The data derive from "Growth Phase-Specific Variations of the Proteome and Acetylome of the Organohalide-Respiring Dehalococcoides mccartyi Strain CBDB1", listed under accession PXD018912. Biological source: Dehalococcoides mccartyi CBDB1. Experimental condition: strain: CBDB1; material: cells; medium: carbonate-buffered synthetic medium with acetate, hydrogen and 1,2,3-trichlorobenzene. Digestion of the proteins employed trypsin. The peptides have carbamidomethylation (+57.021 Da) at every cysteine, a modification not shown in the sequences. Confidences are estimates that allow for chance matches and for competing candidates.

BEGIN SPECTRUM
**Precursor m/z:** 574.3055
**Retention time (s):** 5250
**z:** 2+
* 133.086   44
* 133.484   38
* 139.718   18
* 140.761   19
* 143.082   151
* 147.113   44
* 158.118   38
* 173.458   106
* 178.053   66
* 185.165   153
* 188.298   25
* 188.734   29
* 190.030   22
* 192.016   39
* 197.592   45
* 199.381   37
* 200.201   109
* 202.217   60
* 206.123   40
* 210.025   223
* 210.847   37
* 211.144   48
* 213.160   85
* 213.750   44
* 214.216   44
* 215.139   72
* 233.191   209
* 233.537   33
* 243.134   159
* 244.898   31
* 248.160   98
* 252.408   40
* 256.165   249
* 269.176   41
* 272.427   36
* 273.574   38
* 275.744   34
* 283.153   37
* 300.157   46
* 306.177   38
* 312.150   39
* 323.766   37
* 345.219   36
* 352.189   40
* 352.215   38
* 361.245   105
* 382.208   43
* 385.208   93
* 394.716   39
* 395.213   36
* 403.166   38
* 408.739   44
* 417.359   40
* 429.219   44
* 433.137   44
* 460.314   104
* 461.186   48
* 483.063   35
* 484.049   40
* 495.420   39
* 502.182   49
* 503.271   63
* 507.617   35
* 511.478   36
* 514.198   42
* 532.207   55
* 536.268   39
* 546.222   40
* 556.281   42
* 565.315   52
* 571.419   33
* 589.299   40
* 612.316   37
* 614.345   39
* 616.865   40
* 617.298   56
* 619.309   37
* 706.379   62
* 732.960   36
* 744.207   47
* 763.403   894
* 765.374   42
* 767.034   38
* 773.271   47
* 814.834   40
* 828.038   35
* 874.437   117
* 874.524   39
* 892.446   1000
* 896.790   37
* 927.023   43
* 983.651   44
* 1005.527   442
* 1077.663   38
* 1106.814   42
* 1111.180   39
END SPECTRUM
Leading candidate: [+43.0058]-VIEGMDVITK [medium, 80%]
Peak identities: {"143.082": "b1", "147.113": "y1", "185.165": "internal-VI-CO", "213.160": "internal-VI", "215.139": "internal-IT", "243.134": "internal-IE", "248.160": "y2", "256.165": "b2", "300.157": "internal-IEG", "361.245": "y3", "382.208": "y7++", "385.208": "b3", "403.166": "internal-GMDV", "433.137": "internal-EGMD", "460.314": "y4", "503.271": "y9++", "706.379": "y6", "763.403": "y7", "874.437": "y8-H2O", "892.446": "y8", "1005.527": "y9"}